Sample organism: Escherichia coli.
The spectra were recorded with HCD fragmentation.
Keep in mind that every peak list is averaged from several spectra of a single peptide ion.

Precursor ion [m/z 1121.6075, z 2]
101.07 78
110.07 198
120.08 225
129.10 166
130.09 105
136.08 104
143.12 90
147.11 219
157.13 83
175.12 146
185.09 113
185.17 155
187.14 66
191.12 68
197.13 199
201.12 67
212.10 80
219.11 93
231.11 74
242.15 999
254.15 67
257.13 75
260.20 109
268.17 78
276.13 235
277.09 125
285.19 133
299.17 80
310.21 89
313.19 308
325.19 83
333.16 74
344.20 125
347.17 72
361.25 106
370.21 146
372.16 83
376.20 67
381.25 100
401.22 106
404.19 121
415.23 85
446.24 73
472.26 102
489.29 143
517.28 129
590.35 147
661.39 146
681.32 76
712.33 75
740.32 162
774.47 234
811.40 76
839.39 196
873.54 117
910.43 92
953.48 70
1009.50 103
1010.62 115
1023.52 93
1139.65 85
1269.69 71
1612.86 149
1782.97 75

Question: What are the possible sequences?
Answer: GALAFGIGTSEVEHVLATQTLK
Reliability: 99%

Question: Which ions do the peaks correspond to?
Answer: 101.07 (a2+), 110.07 (immonium H), 120.08 (immonium F), 129.10 (y1-H2O+), 130.09 (y1-NH3+), 147.11 (y1+), 191.12 (AF-CO internal), 219.11 (AF internal), 242.15 (b3+), 260.20 (y2+), 276.13 (AFG internal), 285.19 (a4+), 313.19 (b4+), 361.25 (y3+), 489.29 (a6+), 517.28 (b6+), 590.35 (y5+), 661.39 (y6+), 774.47 (y7+), 873.54 (y8+), 1139.65 (y10+), 1612.86 (y15+), 1782.97 (y17+)

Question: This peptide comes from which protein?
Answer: 3-isopropylmalate dehydratase large subunit (leuC, P0A6A6), residues 138 to 159.

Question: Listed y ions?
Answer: y1, y2, y3, y5, y6, y7, y8, y10, y15 and y17.